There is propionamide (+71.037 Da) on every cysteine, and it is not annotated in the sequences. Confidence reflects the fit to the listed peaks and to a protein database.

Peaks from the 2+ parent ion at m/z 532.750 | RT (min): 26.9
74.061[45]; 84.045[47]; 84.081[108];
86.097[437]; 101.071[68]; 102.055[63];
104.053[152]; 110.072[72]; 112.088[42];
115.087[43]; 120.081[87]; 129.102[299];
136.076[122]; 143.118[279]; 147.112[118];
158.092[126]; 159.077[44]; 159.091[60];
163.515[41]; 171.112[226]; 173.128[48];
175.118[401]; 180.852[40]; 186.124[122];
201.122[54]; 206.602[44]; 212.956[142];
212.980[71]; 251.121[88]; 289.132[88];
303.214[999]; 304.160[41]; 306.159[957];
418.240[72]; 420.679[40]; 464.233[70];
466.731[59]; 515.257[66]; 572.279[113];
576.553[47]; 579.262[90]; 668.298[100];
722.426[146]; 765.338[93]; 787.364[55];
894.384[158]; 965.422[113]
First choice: VAEWDSTEK - 99%
Modifications: none
Elemental formula: C46H69N11O18
Theoretical neutral mass: 1063.4822 Da
Cleavages seen: 6 of 8
Source protein: Rho guanine nucleotide exchange factor 10-like protein (ARHGEF10L, Q29RM4)
Residues: 344-352
Residues the ladder does not order: S6-E8
Matched peaks:
74.061[45] "T immonium"; 84.045[47] "E-H2O immonium"; 84.081[108] "K-NH3 immonium";
86.097[437] "unknown"; 101.071[68] "unknown"; 102.055[63] "E immonium";
104.053[152] "unknown"; 110.072[72] "unknown"; 112.088[42] "unknown";
115.087[43] "unknown"; 120.081[87] "unknown"; 129.102[299] "y1-H2O";
136.076[122] "unknown"; 143.118[279] "a2"; 147.112[118] "y1";
158.092[126] "unknown"; 159.077[44] "unknown"; 159.091[60] "W immonium";
163.515[41] "unknown"; 171.112[226] "b2"; 173.128[48] "unknown";
175.118[401] "unknown"; 180.852[40] "unknown"; 186.124[122] "unknown";
201.122[54] "unknown"; 206.602[44] "unknown"; 212.956[142] "unknown";
212.980[71] "unknown"; 251.121[88] "unknown"; 289.132[88] "unknown";
303.214[999] "unknown"; 304.160[41] "unknown"; 306.159[957] "unknown";
418.240[72] "unknown"; 420.679[40] "unknown"; 464.233[70] "y4";
466.731[59] "unknown"; 515.257[66] "unknown"; 572.279[113] "unknown";
576.553[47] "unknown"; 579.262[90] "y5"; 668.298[100] "unknown";
722.426[146] "unknown"; 765.338[93] "y6"; 787.364[55] "unknown";
894.384[158] "y7"; 965.422[113] "y8"

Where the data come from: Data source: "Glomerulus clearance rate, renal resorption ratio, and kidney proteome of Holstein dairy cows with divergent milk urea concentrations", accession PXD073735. The sample analysed here came from Bos taurus. Conditions of this sample: strain: German Holstein; material: kidney cortex and medulla; medium: total mixed ration, 15% crude protein. For digestion, trypsin was used. Source instrument: Q Exactive HF.